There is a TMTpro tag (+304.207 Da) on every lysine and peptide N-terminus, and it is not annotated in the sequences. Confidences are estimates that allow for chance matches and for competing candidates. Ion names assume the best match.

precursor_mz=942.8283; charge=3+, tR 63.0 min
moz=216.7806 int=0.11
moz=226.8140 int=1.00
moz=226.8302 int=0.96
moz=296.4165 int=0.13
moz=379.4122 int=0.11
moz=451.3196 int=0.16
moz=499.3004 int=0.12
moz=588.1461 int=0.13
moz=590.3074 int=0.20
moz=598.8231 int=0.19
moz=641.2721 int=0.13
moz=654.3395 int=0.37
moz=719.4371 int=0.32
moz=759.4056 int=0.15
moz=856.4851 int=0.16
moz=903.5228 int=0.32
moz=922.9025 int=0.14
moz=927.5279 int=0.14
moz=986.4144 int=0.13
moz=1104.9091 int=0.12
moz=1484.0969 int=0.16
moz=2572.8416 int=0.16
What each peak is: 654.3395 [b8++] | 903.5228 [y6] | 719.4371 [y4] | 590.3074 [b7++] | 451.3196 [y1] | 856.4851 [b4] | 759.4056 [b10++] | 927.5279 [b5]
Assignment: QYFIAHDQPIYENPSPGNK
Probability: 90%
Next best: none
Elemental formula: C117[13C]14H194N28[15N]4O37
Precursor mass error: -0.1 ppm
Intensity explained: 33%
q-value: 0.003
Observed mass: 2825.463 Da
Order taken from the database: Q1-I4, H6-D7, P9-I10, Y11-N13, P14-S15, P16-N18

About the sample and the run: Digestion was done with trypsin. Instrument | Orbitrap Fusion Lumos.